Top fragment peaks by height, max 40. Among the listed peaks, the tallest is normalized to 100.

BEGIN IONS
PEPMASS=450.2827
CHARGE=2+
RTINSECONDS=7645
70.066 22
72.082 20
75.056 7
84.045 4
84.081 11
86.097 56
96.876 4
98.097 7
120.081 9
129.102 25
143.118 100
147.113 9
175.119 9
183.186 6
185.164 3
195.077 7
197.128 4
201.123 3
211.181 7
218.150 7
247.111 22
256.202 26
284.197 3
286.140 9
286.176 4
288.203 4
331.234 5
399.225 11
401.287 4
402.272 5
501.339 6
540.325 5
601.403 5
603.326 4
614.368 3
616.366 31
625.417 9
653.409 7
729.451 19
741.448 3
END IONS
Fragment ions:
ion	m/z
y1	147.11
y2	218.15
y3	331.23
y4	402.27
y5	501.34
y6	616.37
y7	729.45
b2	284.20
b3	399.23
y1-H2O	129.10
y2-NH3	201.12
a1	143.12
a2	256.20
internal DVA	286.14
Imm-V	72.08
Imm-K-NH3	84.08
Imm-L/I	86.10
Peptide candidates:
- [+57.0215]-ILDVALAK 0.90
Mods: carbamidomethylation on the N-terminus
Matched intensity: 68%
Bond coverage: 7 of 7
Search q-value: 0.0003

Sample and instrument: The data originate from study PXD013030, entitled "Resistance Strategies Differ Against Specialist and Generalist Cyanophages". The sample: organism: Synechococcus; treatment: cyanophage infection. Enzyme used for proteolysis: trypsin. Which instrument and fragmentation? Q Exactive and HCD.